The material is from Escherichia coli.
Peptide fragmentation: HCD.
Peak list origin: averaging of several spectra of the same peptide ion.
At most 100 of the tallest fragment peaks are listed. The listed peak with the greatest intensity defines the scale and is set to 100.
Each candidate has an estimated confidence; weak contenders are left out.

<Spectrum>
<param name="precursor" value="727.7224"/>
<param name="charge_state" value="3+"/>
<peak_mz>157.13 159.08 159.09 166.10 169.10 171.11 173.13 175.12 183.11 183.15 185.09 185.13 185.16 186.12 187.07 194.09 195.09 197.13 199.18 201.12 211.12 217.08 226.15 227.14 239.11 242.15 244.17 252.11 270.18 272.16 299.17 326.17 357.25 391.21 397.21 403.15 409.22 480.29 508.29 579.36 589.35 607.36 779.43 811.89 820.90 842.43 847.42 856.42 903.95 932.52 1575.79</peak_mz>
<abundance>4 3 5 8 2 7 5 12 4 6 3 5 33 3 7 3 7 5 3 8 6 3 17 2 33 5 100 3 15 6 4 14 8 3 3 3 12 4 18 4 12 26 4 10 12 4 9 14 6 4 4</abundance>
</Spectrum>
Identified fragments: 244.17 y2; 239.11 b2; 607.36 b6; 508.29 b5; 226.15 y2-H2O; 270.18 int GLV; 326.17 int PLD; 856.42 b17++; 589.35 b6-H2O; 820.90 b16++; 409.22 b4; 811.89 b16-H2O++; 847.42 b17-H2O++; 357.25 y3; 171.11 int GL; 187.07 int DA; 272.16 int TGL; 903.95 b18-H2O++; 211.12 a2; 185.13 int AI; 197.13 int VP; 779.43 y7; 480.29 a5; 579.36 a6; 157.13 int AI-CO; 932.52 b9; 159.08 int TG; 391.21 b4-H2O; 217.08 int DT; 397.21 int PLDA; 227.14 y2-NH3
Putative peptide: HTGLVVPLDAANVDTDAIIPK with a sodium ion in place of a proton (+21.982 Da) (unlocalised)
Posterior probability: 99%